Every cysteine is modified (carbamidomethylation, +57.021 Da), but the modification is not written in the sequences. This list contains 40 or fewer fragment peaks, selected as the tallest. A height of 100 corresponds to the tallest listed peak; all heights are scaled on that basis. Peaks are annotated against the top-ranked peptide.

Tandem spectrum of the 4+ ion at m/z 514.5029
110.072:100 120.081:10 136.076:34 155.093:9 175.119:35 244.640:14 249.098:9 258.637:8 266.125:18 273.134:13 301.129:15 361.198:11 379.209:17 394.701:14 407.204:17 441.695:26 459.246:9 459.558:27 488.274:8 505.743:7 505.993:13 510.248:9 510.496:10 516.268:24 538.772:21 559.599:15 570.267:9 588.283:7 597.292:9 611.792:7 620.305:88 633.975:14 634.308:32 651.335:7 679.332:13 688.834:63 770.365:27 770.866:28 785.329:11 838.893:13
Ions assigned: 175.119 = y1, 459.246 = y3, 588.283 = y4, 538.772 = y8^2, 620.305 = y9^2, 688.834 = y10^2, 459.558 = y10^3, 770.365 = y11^2, 838.893 = y12^2, 559.599 = y12^3, 597.292 = y13^3, 266.125 = b2, 379.209 = b3, 516.268 = b4, 258.637 = b4^2, 679.332 = b5, 611.792 = y9-17^2, 249.098 = b2-17, 361.198 = b3-18, 488.274 = a4, 651.335 = a5, 510.248 = prec-17^4, 273.134 = internal HY-28, 301.129 = internal HY, 110.072 = imm H, 120.081 = imm F, 136.076 = imm Y, 510.496 = prec-17^4+i, 770.866 = y11^2+i
Peptide call: HQIHYHYGRFQEFHR
Probability correct: 99%
Runners-up: none close
Modifications: none; Chemical formula: C95H127N31O22; Precursor error: +2.6 ppm; Share of listed intensity explained: 80%; Bonds covered: 9 of 14; Source protein: Interferon-induced protein with tetratricopeptide repeats 5 (IFIT5, Q13325); Residues: 376-390; Species: Homo sapiens

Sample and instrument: The biological material was derived from Homo sapiens. The digesting enzyme was trypsin. Dissociation method: HCD.